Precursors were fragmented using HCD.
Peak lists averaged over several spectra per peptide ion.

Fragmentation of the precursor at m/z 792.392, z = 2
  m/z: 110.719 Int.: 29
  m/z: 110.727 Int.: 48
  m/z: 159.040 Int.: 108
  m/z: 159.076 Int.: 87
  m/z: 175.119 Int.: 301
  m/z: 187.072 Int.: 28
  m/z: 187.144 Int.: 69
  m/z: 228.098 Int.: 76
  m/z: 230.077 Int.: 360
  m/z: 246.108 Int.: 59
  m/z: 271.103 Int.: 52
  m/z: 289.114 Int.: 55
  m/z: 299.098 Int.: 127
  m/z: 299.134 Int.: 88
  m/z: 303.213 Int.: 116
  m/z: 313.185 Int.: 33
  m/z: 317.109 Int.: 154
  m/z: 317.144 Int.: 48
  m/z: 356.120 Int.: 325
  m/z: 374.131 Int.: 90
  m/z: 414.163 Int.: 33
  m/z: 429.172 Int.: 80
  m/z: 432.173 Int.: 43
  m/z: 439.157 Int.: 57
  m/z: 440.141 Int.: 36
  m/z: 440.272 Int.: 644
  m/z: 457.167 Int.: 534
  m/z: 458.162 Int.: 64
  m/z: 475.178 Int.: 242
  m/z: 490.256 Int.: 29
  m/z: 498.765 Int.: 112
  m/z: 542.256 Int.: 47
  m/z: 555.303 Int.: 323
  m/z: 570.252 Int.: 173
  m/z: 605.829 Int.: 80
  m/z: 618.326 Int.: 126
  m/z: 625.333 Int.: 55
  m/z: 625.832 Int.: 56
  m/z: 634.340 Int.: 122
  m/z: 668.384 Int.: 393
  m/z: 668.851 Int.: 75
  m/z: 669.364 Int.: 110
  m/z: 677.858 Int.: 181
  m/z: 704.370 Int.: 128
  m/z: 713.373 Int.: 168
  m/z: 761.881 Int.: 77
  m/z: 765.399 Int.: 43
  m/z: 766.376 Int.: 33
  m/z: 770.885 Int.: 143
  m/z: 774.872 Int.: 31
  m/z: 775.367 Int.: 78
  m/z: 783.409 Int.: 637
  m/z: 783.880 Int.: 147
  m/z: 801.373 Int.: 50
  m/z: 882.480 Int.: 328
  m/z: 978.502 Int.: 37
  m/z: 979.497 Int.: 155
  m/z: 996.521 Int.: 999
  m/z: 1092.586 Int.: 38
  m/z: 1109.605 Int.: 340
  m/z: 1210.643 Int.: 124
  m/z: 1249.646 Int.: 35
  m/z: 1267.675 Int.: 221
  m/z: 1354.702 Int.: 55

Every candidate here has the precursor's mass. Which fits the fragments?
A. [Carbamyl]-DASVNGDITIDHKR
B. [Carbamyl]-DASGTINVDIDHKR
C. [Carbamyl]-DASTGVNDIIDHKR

[Carbamyl]-DASGTINVDIDHKR, option B. b and y ions with a match: 13 for A, 23 for B and 15 for C.

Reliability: 0.99
Peak labels:
159.04,b1
159.08,int AS
175.12,y1
228.10,int SGT-18
230.08,b2
246.11,int SGT
289.11,a3
299.10,b3-18
303.21,y2
317.11,b3
317.14,int ASGT
356.12,b4-18
374.13,b4
440.27,y3
457.17,b5-18
475.18,b5
490.26,y8-17^2
498.77,y8^2
555.30,y4
570.25,b6-18
605.83,y10^2
625.33,y11-18^2
625.83,y11-17^2
634.34,y11^2
668.38,y5
668.85,y12-18^2
677.86,y12^2
704.37,y13-18^2
713.37,y13^2
765.40,y6-18
766.38,y6-17
783.41,y6
783.88,precursor-17^2
801.37,b8
882.48,y7
978.50,y8-18
979.50,y8-17
996.52,y8
1092.59,y9-17
1109.61,y9
1210.64,y10
1267.68,y11
1354.70,y12